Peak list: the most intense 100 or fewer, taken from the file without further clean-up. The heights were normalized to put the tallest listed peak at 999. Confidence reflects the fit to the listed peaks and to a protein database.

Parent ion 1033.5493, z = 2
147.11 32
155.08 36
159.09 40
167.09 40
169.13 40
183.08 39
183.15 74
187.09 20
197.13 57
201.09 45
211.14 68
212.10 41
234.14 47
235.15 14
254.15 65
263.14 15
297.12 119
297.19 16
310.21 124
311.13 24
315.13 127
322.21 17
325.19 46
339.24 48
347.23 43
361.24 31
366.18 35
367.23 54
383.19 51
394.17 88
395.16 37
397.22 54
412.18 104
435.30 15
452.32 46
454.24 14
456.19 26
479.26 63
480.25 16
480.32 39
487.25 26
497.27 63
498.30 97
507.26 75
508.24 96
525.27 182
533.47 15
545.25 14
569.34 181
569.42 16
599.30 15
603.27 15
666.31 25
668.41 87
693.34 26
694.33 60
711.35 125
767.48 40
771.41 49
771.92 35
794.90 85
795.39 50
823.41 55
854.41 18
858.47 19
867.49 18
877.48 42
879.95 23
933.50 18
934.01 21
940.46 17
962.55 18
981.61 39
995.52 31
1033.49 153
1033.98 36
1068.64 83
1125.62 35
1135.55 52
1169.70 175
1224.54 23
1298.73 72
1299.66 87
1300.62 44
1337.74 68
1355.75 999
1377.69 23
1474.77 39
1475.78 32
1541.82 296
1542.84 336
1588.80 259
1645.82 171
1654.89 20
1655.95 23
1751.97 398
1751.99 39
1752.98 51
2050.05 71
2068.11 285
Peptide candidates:
* EANPLWGETSTLVVAHTLK - almost certain
Mass error: -0.2 ppm
Intensity explained: 62%
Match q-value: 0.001
From protein: Peptidase M1 membrane alanine aminopeptidase domain-containing protein (SAMN05444388_101130, A0A1M5FVS1)
Order not fixed by the main ion series: E1-A2, T11-L12, T17-L18
Fragment annotation: 147.11 (y1+); 159.09 (W immonium); 183.08 (b2-H2O+); 183.15 (PL-CO internal); 201.09 (b2+); 211.14 (PL internal); 212.10 (NP internal); 297.12 (b3-H2O+); 315.13 (b3+); 325.19 (NPL internal); 361.24 (y3+); 394.17 (b4-H2O+); 395.16 (b4-NH3+); 397.22 (PLW internal); 412.18 (b4+); 497.27 (a5+); 498.30 (y4+); 507.26 (b5-H2O+); 508.24 (b5-NH3+); 525.27 (b5+); 569.34 (y5+); 668.41 (y6+); 693.34 (b6-H2O+); 694.33 (b6-NH3+); 711.35 (b6+); 767.48 (y7+); 771.41 (y14++); 867.49 (y16-H2O++); 933.50 (y17++); 981.61 (y9+); 1068.64 (y10+); 1169.70 (y11+); 1298.73 (y12+); 1337.74 (y13-H2O+); 1355.75 (y13+); 1541.82 (y14+); 1542.84 (y14+ isotope); 1654.89 (y15+); 1751.97 (y16+); 1752.98 (y16+ isotope)

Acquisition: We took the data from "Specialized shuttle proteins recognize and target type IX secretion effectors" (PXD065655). The origin of the sample is Flavobacterium johnsoniae. Recorded for this sample: strain: CJ1827 (streptomycin-resistant derivative of ATCC 17061); material: cell lysate; medium: Casitone Yeast Extract (CYE); extract: anti-GFP co-immunoprecipitation after DSSO cross-linking. The peptides result from digestion with trypsin. Run on Q Exactive Plus. Fragments with a clear isotope pattern were recalculated as singly charged ions.